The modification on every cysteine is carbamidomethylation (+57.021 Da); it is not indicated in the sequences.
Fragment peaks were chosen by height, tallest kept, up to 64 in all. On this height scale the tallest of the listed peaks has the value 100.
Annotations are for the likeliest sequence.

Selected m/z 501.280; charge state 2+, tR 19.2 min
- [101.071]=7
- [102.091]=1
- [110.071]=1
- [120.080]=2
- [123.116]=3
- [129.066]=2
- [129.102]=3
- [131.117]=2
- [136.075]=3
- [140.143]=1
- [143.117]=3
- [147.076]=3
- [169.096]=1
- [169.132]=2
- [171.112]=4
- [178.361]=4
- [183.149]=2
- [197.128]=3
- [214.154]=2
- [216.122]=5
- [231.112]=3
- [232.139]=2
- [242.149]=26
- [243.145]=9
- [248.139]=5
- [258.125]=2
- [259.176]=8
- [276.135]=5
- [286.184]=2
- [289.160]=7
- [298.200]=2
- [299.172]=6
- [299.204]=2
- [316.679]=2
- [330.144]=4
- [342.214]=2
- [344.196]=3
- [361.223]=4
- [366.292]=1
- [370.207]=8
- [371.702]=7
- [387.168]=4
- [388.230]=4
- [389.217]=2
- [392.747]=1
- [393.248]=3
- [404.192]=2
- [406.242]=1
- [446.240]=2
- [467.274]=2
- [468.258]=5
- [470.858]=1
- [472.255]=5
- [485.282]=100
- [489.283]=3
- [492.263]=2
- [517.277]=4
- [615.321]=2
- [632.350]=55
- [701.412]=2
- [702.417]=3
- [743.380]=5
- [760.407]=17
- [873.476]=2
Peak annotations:
101.071: Q immonium
243.145: y4++
248.139: a2
258.125: b2-H2O
276.135: b2
289.160: y2
387.168: b3-NH3
388.230: y3
404.192: b3
467.274: y4-H2O
468.258: y4-NH3
485.282: y4
489.283: a4
517.277: b4
Rank 1: KM(ox)QLPVNR (confidence 90%)
Calculated mass: 1000.5488 Da
Bonds covered: 5 of 7
Neutral mass: 1000.545 Da
Residues the ladder does not order: K1-M2, N7-R8

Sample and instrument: The sample originates from Homo sapiens. Sample details: material: sperm; extract: acid-extracted protamines, gel bands of protamine 1 and 2. The proteins underwent chymotrypsin digestion. Run on Orbitrap Fusion Lumos.